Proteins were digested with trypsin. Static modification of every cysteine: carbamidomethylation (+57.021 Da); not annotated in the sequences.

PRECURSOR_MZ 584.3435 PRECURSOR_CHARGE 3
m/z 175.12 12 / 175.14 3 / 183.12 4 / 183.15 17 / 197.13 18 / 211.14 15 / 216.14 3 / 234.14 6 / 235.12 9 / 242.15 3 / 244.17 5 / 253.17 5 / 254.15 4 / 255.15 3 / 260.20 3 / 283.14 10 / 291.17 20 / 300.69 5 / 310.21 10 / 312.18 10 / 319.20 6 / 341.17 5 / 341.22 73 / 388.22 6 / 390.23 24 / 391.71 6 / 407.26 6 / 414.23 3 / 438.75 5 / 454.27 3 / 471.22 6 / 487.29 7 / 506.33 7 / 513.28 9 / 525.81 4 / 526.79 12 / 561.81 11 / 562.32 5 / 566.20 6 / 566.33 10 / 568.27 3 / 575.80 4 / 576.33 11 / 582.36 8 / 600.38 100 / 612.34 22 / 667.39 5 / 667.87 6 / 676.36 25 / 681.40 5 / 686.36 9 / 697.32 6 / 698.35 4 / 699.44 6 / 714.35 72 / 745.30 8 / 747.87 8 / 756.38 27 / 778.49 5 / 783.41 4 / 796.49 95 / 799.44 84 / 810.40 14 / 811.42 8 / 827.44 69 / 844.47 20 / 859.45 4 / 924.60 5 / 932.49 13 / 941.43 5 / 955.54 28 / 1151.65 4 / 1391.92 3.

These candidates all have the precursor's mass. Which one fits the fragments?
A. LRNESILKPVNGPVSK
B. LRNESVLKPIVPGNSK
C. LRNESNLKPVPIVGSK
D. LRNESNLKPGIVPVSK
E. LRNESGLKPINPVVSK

Candidate C, LRNESNLKPVPIVGSK. Matches among the b and y ions: 3 for A, 2 for B, 17 for C, 10 for D and 2 for E.

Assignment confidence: near certain, 99%
Identified fragments:
* 234.14 = y2
* 291.17 = y3
* 390.23 = y4
* 600.38 = y6
* 300.69 = y6++
* 699.44 = y7
* 796.49 = y8
* 924.60 = y9
* 513.28 = b4
* 714.35 = b6
* 827.44 = b7
* 414.23 = b7++
* 955.54 = b8
* 526.79 = b9++
* 1151.65 = b10
* 576.33 = b10++
* 681.40 = b12++
* 216.14 = y2-H2O
* 582.36 = y6-H2O
* 341.22 = y7-H2O++
* 778.49 = y8-H2O
* 253.17 = b2-NH3
* 697.32 = b6-NH3
* 810.40 = b7-NH3
* 686.36 = a6
* 799.44 = a7
* 183.15 = internal PI-CO
* 197.13 = internal PV
* 211.14 = internal PI
* 310.21 = internal VPI
* 407.26 = internal PVPI
* 454.27 = internal PIVGS
* 506.33 = internal PVPIV